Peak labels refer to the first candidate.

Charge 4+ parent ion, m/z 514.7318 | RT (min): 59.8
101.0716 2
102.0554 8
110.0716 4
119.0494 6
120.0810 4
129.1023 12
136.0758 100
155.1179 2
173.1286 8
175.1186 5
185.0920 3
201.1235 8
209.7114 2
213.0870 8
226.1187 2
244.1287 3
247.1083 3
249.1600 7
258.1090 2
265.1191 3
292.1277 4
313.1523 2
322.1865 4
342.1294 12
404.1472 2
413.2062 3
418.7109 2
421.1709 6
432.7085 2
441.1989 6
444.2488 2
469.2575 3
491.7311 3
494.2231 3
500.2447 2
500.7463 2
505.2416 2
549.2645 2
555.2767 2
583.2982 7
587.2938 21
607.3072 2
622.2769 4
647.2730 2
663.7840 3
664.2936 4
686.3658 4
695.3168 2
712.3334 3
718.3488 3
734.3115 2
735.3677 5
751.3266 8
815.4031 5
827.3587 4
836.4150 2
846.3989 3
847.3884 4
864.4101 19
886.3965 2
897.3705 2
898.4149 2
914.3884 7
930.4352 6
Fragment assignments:
| m/z | ion |
|---|---|
| 175.1186 | y1 +R |
| 322.1865 | y2 +F |
| 469.2575 | y3 +F |
| 583.2982 | y4 +N |
| 712.3334 | y5 +E |
| 244.1287 | b2 +KD |
| 695.3168 | y5-NH3 |
| 226.1187 | b2-H2O |
| 663.7840 | b12-H2O++ |
| 102.0554 | immonium E |
| 110.0716 | immonium H |
| 120.0810 | immonium F |
Putative IDs:
* KDGLM[+15.9949]ATHDEETENFFR (90%)
Mods: oxidation on M5
Monoisotopic mass: 2054.9004 Da
Precursor mass error: -1.1 ppm
Explained intensity: 13%
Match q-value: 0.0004

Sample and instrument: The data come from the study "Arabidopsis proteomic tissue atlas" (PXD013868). The specimen is from Arabidopsis thaliana. Experimental condition: strain: Columbia-0; genotype: wild type. Digestion of the proteins employed trypsin. Instrument = Q Exactive HF; fragmentation = HCD.